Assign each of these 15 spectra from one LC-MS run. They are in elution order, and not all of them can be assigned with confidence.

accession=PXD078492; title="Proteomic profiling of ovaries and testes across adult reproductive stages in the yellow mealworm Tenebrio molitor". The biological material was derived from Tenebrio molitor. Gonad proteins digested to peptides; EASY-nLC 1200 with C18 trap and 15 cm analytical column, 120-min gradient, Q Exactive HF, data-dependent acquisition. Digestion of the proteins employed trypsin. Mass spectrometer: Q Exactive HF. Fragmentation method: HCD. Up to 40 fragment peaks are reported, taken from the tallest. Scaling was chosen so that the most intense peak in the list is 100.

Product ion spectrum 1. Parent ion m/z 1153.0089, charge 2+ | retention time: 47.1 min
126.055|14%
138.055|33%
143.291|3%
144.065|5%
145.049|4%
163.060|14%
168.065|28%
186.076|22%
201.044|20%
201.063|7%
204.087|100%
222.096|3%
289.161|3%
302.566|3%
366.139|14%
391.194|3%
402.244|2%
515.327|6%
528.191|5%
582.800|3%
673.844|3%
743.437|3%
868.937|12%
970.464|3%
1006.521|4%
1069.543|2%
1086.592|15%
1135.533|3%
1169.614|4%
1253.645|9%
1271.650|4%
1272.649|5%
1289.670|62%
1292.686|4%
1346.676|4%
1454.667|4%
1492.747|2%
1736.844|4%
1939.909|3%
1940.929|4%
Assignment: N(+1216.42)QTLDIINR picked at isotope +2
How sure: probable, 90%
PTMs: an N-glycan of composition HexNAc2Hex5 on N1 | From protein: Delta(24)-sterol reductase (GEV33_004047, A0A8J6HQ33) | Residues whose order the peaks leave open: N1-T3, L4-D5, N8-R9
Identified fragments:
289.161 y2 +NR
402.244 y3 +I
515.327 y4 +I
743.437 y6 +LD
138.055 oxonium HexNAc fragment
144.065 oxonium HexNAc fragment
168.065 oxonium HexNAc-2H2O
186.076 oxonium HexNAc-H2O
204.087 oxonium HexNAc
366.139 oxonium HexHexNAc
528.191 oxonium Hex2HexNAc
1086.592 Y0
1289.670 Y1
1492.747 Y2

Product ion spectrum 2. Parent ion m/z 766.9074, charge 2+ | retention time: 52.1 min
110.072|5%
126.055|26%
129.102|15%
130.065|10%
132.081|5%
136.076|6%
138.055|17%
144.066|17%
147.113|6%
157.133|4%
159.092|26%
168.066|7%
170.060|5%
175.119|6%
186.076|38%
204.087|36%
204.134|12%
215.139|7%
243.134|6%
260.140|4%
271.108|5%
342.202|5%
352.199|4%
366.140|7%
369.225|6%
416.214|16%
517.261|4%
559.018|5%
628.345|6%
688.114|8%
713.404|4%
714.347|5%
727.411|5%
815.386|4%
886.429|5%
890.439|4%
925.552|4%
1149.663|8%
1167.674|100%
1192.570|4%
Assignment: EIVVVTGTPPR with O-linked sugar of composition HexNAc1Hex1 (+365.132 Da); the site is not settled
How sure: probable, 90%
Identified fragments:
175.119 y1 +R
369.225 y3 +PP
628.345 y6 +TGT
727.411 y7 +V
925.552 y9 +VV
243.134 b2 +EI
342.202 b3 +V
352.199 y3-NH3
215.139 a2
138.055 oxonium HexNAc fragment
144.066 oxonium HexNAc fragment
168.066 oxonium HexNAc-2H2O
186.076 oxonium HexNAc-H2O
204.087 oxonium HexNAc
366.140 oxonium HexHexNAc
1167.674 Y0

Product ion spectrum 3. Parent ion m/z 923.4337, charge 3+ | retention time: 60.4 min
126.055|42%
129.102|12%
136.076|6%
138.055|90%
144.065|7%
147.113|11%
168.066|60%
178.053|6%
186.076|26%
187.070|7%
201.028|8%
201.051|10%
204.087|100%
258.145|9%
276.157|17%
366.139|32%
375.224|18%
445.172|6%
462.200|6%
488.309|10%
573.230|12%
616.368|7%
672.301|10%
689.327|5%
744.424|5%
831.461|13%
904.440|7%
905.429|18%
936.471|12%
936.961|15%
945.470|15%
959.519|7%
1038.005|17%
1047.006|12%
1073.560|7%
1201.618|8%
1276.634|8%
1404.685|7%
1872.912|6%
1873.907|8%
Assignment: QFGEQVQNQSQQLVEK with an N-glycan of about 876 Da, composition not settled, taking the precursor as the M+2 isotope peak
How sure: probable, 90%
Identified fragments:
147.113 y1 +K
276.157 y2 +E
375.224 y3 +V
488.309 y4 +L
616.368 y5 +Q
744.424 y6 +Q
831.461 y7 +S
959.519 y8 +Q
1073.560 y9 +N
1201.618 y10 +Q
462.200 b4
689.327 b6 +QV
129.102 y1-H2O
258.145 y2-H2O
445.172 b4-NH3
573.230 b5-NH3
672.301 b6-NH3
138.055 oxonium HexNAc fragment
144.065 oxonium HexNAc fragment
168.066 oxonium HexNAc-2H2O
186.076 oxonium HexNAc-H2O
204.087 oxonium HexNAc
366.139 oxonium HexHexNAc
945.470 Y0^2
1047.006 Y1^2
187.070 internal-GE

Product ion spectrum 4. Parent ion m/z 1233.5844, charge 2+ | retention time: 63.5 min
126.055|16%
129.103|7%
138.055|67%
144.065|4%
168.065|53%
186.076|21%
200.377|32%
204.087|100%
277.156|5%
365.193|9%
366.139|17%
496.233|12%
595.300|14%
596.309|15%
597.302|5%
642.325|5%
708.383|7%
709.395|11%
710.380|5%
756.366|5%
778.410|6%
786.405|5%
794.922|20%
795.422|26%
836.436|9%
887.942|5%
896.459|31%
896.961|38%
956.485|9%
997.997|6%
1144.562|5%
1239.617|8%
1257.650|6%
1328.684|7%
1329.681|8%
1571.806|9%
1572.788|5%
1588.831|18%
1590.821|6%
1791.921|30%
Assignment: LYLDHNSISTIANK plus an N-glycan near 876 Da; its composition is open, taking the precursor as the M+1 isotope peak
How sure: probable, 90%
Identified fragments:
277.156 b2 +LY
642.325 b5 +LDH
756.366 b6 +N
956.485 b8 +SI
1144.562 b10 +ST
1257.650 b11 +I
1328.684 b12 +A
129.103 y1-H2O
138.055 oxonium HexNAc fragment
144.065 oxonium HexNAc fragment
168.065 oxonium HexNAc-2H2O
186.076 oxonium HexNAc-H2O
204.087 oxonium HexNAc
366.139 oxonium HexHexNAc
794.922 Y0^2
896.459 Y1^2
997.997 Y2^2
1588.831 Y0
1791.921 Y1
795.422 Y0^2 iso1
896.961 Y1^2 iso1
1329.681 b12 iso1

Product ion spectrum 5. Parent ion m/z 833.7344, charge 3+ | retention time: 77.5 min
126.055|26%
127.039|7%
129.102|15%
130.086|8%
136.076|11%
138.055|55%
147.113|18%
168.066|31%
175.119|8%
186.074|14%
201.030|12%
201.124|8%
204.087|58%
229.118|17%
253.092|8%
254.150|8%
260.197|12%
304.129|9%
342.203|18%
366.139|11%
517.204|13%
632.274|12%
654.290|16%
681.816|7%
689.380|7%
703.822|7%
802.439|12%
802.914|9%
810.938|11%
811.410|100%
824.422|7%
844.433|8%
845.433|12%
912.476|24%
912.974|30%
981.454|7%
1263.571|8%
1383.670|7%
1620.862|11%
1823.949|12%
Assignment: DLLVANTTVDEFKR carrying about 876 Da of N-glycan of unsettled composition, taking the precursor as the M+2 isotope peak
How sure: probable, 90%
Identified fragments:
175.119 y1 +R
229.118 b2 +DL
342.203 b3 +L
811.410 b8-NH3
201.124 a2
138.055 oxonium HexNAc fragment
168.066 oxonium HexNAc-2H2O
186.074 oxonium HexNAc-H2O
204.087 oxonium HexNAc
366.139 oxonium HexHexNAc
810.938 Y0^2
912.476 Y1^2
1620.862 Y0
1823.949 Y1
912.974 Y1^2 iso1

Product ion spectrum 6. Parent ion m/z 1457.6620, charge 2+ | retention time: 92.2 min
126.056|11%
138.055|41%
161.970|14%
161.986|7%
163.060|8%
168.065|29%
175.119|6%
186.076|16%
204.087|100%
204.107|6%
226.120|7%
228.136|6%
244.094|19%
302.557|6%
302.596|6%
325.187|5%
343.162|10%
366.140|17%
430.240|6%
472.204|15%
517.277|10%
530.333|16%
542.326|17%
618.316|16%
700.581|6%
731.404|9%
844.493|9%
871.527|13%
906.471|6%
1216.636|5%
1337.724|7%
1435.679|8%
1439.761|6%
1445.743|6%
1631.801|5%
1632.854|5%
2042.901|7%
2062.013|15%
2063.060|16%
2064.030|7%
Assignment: no peptide assigned

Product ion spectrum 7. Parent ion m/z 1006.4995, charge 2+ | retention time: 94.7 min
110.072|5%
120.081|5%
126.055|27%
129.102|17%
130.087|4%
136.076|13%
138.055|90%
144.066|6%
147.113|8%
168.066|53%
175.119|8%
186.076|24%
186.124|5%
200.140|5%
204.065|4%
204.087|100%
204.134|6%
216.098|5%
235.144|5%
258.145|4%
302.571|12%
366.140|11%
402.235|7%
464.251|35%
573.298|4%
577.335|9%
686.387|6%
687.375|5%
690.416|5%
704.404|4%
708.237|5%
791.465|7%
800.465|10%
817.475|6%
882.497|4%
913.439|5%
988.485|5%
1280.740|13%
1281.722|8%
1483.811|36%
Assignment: unknown

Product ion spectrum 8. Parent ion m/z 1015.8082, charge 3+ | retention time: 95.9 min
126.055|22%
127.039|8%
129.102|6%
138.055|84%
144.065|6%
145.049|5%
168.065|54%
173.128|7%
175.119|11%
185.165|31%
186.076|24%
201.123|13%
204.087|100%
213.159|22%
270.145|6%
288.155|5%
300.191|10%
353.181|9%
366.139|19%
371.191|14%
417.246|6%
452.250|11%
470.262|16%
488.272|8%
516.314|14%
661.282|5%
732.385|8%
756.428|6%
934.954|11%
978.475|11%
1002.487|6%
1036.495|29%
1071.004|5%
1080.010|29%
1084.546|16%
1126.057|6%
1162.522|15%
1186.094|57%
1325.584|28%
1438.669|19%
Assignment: VISPGDYLDKANYTDVIER plus an N-glycan near 876 Da; its composition is open, taking the precursor as the M+1 isotope peak
How sure: probable, 90%
Identified fragments:
175.119 y1 +R
417.246 y3 +IE
516.314 y4 +V
732.385 y6 +TD
934.954 y16^2
978.475 y17^2 +S
213.159 b2 +VI
300.191 b3 +S
185.165 a2
138.055 oxonium HexNAc fragment
144.065 oxonium HexNAc fragment
168.065 oxonium HexNAc-2H2O
186.076 oxonium HexNAc-H2O
204.087 oxonium HexNAc
366.139 oxonium HexHexNAc
1084.546 Y0^2
1186.094 Y1^2
173.128 internal-IS-CO
201.123 internal-IS
661.282 internal-PGDYLD

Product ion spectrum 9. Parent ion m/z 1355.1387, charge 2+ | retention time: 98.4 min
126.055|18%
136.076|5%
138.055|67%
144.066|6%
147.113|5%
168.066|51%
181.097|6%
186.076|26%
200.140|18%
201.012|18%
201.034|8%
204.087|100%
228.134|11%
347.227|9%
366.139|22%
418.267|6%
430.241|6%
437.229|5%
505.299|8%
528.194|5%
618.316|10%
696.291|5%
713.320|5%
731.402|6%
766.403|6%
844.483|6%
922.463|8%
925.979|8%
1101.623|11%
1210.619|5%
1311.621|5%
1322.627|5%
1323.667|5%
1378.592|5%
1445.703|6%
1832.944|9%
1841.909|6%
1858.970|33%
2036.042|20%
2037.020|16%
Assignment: NIQNNELLQNFSASLK, glycosylated (about 876 Da of glycan, composition uncertain)
How sure: probable, 90%
Identified fragments:
147.113 y1 +K
347.227 y3 +SL
418.267 y4 +A
505.299 y5 +S
766.403 y7 +NF
228.134 b2 +NI
713.320 b6
696.291 b6-NH3
922.463 b8-NH3
1311.621 b11-NH3
200.140 a2
138.055 oxonium HexNAc fragment
144.066 oxonium HexNAc fragment
168.066 oxonium HexNAc-2H2O
186.076 oxonium HexNAc-H2O
204.087 oxonium HexNAc
366.139 oxonium HexHexNAc
528.194 oxonium Hex2HexNAc
1832.944 Y0
2036.042 Y1

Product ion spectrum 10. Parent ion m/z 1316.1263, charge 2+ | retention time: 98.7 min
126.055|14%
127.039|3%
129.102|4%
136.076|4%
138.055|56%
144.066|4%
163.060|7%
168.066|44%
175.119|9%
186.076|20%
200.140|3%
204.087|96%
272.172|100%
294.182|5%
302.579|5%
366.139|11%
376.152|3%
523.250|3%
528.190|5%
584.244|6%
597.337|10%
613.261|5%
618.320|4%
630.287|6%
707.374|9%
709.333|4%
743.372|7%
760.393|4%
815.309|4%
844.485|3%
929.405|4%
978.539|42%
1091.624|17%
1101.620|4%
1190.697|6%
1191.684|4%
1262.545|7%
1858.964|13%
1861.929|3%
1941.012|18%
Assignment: none found

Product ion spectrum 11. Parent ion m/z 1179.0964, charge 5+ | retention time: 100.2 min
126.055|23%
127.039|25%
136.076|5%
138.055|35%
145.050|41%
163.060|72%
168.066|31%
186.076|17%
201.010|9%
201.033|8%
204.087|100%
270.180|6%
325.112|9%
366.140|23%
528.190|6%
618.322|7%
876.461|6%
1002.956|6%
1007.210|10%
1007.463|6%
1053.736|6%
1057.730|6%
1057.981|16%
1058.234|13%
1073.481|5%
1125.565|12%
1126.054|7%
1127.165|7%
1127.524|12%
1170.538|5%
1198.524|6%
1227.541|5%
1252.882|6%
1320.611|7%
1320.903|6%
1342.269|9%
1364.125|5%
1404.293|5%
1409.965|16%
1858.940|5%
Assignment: no reliable match

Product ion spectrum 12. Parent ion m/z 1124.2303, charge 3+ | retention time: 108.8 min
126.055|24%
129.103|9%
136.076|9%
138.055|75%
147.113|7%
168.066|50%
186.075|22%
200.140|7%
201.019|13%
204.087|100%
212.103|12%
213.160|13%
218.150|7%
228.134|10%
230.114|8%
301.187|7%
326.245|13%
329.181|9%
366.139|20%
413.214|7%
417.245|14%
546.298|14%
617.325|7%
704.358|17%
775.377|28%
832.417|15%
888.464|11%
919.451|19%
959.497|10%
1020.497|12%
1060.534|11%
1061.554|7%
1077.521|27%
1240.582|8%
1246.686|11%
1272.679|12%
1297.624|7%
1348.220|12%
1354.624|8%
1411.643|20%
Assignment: VLLLNLQGEGPANLTALGGDYHVK with an N-glycan of about 876 Da, composition not settled, taking the precursor as the M+2 isotope peak
How sure: probable, 90%
Identified fragments:
147.113 y1 +K
546.298 y4 +YHV
775.377 y7 +GGD
888.464 y8 +L
959.497 y9 +A
1060.534 y10 +T
213.160 b2 +VL
326.245 b3 +L
129.103 y1-H2O
138.055 oxonium HexNAc fragment
168.066 oxonium HexNAc-2H2O
186.075 oxonium HexNAc-H2O
204.087 oxonium HexNAc
366.139 oxonium HexHexNAc
1246.686 Y0^2
1348.220 Y1^2
200.140 internal-LN-CO
228.134 internal-LN
329.181 internal-NLT
413.214 internal-NLQG
136.076 immonium Y

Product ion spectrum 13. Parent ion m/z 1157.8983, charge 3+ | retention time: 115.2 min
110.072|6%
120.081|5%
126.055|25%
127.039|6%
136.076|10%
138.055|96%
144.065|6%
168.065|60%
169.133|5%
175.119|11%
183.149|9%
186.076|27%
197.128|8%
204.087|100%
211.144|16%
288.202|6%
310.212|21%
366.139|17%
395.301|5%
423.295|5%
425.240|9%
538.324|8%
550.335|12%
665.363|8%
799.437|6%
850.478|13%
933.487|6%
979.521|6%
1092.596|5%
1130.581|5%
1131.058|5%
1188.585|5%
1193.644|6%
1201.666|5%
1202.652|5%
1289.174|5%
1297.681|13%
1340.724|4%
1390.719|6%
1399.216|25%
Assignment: LPVIDFNLGGNNFTLEGKDYVLR with an N-glycan of about 876 Da, composition not settled, taking the precursor as the M+1 isotope peak
How sure: probable, 90%
Identified fragments:
175.119 y1 +R
288.202 y2 +L
550.335 y4 +YV
665.363 y5 +D
850.478 y7 +GK
979.521 y8 +E
1092.596 y9 +L
1193.644 y10 +T
1340.724 y11 +F
211.144 b2 +LP
310.212 b3 +V
423.295 b4 +I
538.324 b5 +D
799.437 b7 +FN
183.149 a2
395.301 a4
138.055 oxonium HexNAc fragment
144.065 oxonium HexNAc fragment
168.065 oxonium HexNAc-2H2O
186.076 oxonium HexNAc-H2O
204.087 oxonium HexNAc
366.139 oxonium HexHexNAc
1297.681 Y0^2
1399.216 Y1^2
169.133 internal-PV-CO
197.128 internal-PV
425.240 internal-PVID
120.081 immonium F
136.076 immonium Y

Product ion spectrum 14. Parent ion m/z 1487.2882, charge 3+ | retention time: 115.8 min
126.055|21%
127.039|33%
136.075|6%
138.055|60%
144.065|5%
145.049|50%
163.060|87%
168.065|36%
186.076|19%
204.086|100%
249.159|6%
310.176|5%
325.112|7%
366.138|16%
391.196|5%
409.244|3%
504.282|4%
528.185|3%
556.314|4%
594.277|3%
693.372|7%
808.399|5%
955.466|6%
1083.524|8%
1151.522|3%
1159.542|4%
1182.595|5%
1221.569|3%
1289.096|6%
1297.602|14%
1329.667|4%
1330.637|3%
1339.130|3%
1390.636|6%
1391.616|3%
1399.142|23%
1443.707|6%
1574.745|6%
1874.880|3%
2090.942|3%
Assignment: YIN(+1864.63)LTDNWMNFVQFDHFVYK picked at isotope +1
How sure: probable, 90%
PTMs: an N-glycan of composition HexNAc2Hex9 on N3 | Residues whose order the peaks leave open: Y1-I2, T5-D6, N7-W8, Y19-K20
Identified fragments:
310.176 y2 +YK
409.244 y3 +V
556.314 y4 +F
693.372 y5 +H
808.399 y6 +D
955.466 y7 +F
1083.524 y8 +Q
1182.595 y9 +V
1329.667 y10 +F
1443.707 y11 +N
1574.745 y12 +M
1874.880 y14 +NW
2090.942 y16 +TD
1159.542 y18^2 +NL
391.196 b3 +YIN
504.282 b4 +L
1151.522 b9
249.159 a2
138.055 oxonium HexNAc fragment
144.065 oxonium HexNAc fragment
168.065 oxonium HexNAc-2H2O
186.076 oxonium HexNAc-H2O
204.086 oxonium HexNAc
366.138 oxonium HexHexNAc
1297.602 Y0^2
1399.142 Y1^2
136.075 immonium Y

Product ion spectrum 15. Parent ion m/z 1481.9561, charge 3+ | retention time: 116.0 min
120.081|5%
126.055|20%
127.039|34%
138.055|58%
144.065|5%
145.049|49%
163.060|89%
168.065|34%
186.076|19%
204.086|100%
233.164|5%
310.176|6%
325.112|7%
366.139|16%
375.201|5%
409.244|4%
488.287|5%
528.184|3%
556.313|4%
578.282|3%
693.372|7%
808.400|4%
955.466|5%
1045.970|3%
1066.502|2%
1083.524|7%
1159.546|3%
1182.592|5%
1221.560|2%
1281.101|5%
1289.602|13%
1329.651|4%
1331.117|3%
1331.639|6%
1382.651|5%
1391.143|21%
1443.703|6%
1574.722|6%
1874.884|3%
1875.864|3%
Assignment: FIN(+1864.63)LTDNWMNFVQFDHFVYK picked at isotope +1
How sure: probable, 90%
PTMs: an N-glycan of composition HexNAc2Hex9 on N3 | Residues whose order the peaks leave open: F1-I2, T5-D6, N7-M9, Y19-K20
Identified fragments:
310.176 y2 +YK
409.244 y3 +V
556.313 y4 +F
693.372 y5 +H
808.400 y6 +D
955.466 y7 +F
1083.524 y8 +Q
1182.592 y9 +V
1329.651 y10 +F
1443.703 y11 +N
1874.884 y14 +NWM
1045.970 y16^2 +TD
1159.546 y18^2 +NL
375.201 b3 +FIN
488.287 b4 +L
1066.502 y8-NH3
233.164 a2
138.055 oxonium HexNAc fragment
144.065 oxonium HexNAc fragment
168.065 oxonium HexNAc-2H2O
186.076 oxonium HexNAc-H2O
204.086 oxonium HexNAc
366.139 oxonium HexHexNAc
528.184 oxonium Hex2HexNAc
1289.602 Y0^2
1391.143 Y1^2
120.081 immonium F